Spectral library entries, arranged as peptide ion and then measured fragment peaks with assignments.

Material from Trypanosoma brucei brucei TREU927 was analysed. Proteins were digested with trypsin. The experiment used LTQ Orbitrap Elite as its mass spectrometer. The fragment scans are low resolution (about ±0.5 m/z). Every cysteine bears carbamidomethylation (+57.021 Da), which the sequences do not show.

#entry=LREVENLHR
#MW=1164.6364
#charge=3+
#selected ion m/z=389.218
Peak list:
#1 mz:156.5 ab:7
#2 mz:175.1 ab:26 <y1>
#3 mz:183.1 ab:9
#4 mz:200.2 ab:9 <b3^2+>
#5 mz:213.1 ab:42 <y3^2+>
#6 mz:218.1 ab:8
#7 mz:229.1 ab:9
#8 mz:235.6 ab:14
#9 mz:236.2 ab:7
#10 mz:241.0 ab:7
#11 mz:244.1 ab:8
#12 mz:252.5 ab:10
#13 mz:253.3 ab:16
#14 mz:261.6 ab:12
#15 mz:270.2 ab:31 <b2 or y4^2+>
#16 mz:277.9 ab:6
#17 mz:300.4 ab:13
#18 mz:312.2 ab:76 <y2>
#19 mz:313.2 ab:13
#20 mz:314.2 ab:15 <b5^2+>
#21 mz:325.6 ab:8
#22 mz:326.4 ab:11
#23 mz:334.9 ab:12 <y5^2+>
#24 mz:343.0 ab:7
#25 mz:357.6 ab:13
#26 mz:358.4 ab:19
#27 mz:362.3 ab:5 <b6-H2O^2+>
#28 mz:368.5 ab:13
#29 mz:369.4 ab:8
#30 mz:371.2 ab:40 <b6^2+ or a3>
#31 mz:372.3 ab:18
#32 mz:374.6 ab:15
#33 mz:377.8 ab:82
#34 mz:379.4 ab:47
#35 mz:380.5 ab:12
#36 mz:383.4 ab:100 <prec-H2O^3+>
#37 mz:384.0 ab:11
#38 mz:399.3 ab:17 <b3>
#39 mz:414.7 ab:9
#40 mz:425.3 ab:29 <y3>
#41 mz:431.4 ab:38
#42 mz:432.1 ab:8
#43 mz:439.9 ab:5 <y7-H2O^2+>
#44 mz:482.6 ab:9
#45 mz:488.9 ab:6
#46 mz:496.6 ab:16 <b8^2+>
#47 mz:498.4 ab:27 <b4>
#48 mz:499.4 ab:6 <b4 M+1>
#49 mz:510.4 ab:6
#50 mz:518.7 ab:12
#51 mz:527.0 ab:7 <y8^2+>
#52 mz:528.4 ab:6
#53 mz:539.3 ab:28 <y4>
#54 mz:540.5 ab:8 <y4 M+1>
#55 mz:547.5 ab:7
#56 mz:591.4 ab:9
#57 mz:592.4 ab:6
#58 mz:627.5 ab:30
#59 mz:628.5 ab:11
#60 mz:644.5 ab:8
#61 mz:668.5 ab:11 <y5>
#62 mz:724.6 ab:11
#63 mz:725.4 ab:6
#64 mz:741.5 ab:26
Confidence: 0.99

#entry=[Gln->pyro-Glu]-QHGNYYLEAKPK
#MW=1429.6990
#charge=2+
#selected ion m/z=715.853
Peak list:
#1 mz:226.2 ab:11 <y2-H2O>
#2 mz:244.1 ab:23 <y2>
#3 mz:249.1 ab:9 <b2>
#4 mz:272.1 ab:50
#5 mz:306.1 ab:8 <b3>
#6 mz:312.2 ab:7
#7 mz:330.2 ab:7
#8 mz:332.2 ab:8
#9 mz:372.3 ab:8 <y3>
#10 mz:376.2 ab:8
#11 mz:387.3 ab:27
#12 mz:401.2 ab:8
#13 mz:420.2 ab:20 <b4>
#14 mz:443.3 ab:16 <y4>
#15 mz:555.3 ab:14 <y5-NH3 or a5>
#16 mz:572.4 ab:19 <y5>
#17 mz:583.2 ab:37 <b5>
#18 mz:592.1 ab:8 <y10^2+>
#19 mz:601.4 ab:9
#20 mz:637.5 ab:16
#21 mz:651.2 ab:8
#22 mz:652.0 ab:9
#23 mz:661.8 ab:10
#24 mz:663.4 ab:33
#25 mz:665.6 ab:8
#26 mz:671.6 ab:10
#27 mz:672.5 ab:15
#28 mz:673.4 ab:19
#29 mz:674.3 ab:11
#30 mz:677.0 ab:8
#31 mz:683.2 ab:46
#32 mz:684.0 ab:23
#33 mz:684.9 ab:8
#34 mz:685.6 ab:35 <y6>
#35 mz:686.4 ab:19
#36 mz:693.5 ab:12
#37 mz:697.5 ab:37
#38 mz:698.5 ab:68
#39 mz:699.4 ab:47
#40 mz:701.1 ab:20
#41 mz:703.7 ab:8
#42 mz:704.5 ab:8
#43 mz:706.2 ab:16
#44 mz:707.0 ab:100 <prec-H2O^2+>
#45 mz:707.9 ab:9
#46 mz:746.4 ab:16 <b6>
#47 mz:747.3 ab:7 <b6 M+1>
#48 mz:795.4 ab:10
#49 mz:831.4 ab:8
#50 mz:848.5 ab:34 <y7>
#51 mz:849.6 ab:14 <y7 M+1>
#52 mz:859.4 ab:10 <b7>
#53 mz:988.5 ab:23 <b8>
#54 mz:989.5 ab:7 <b8 M+1>
#55 mz:1011.7 ab:11 <y8>
#56 mz:1059.6 ab:17 <b9>
#57 mz:1060.6 ab:8 <b9 M+1>
#58 mz:1141.7 ab:14
#59 mz:1142.5 ab:9
#60 mz:1159.5 ab:32
#61 mz:1160.6 ab:21
#62 mz:1182.7 ab:12 <y10>
#63 mz:1187.5 ab:25 <b10>
#64 mz:1188.6 ab:13 <b10 M+1>
Confidence: 0.99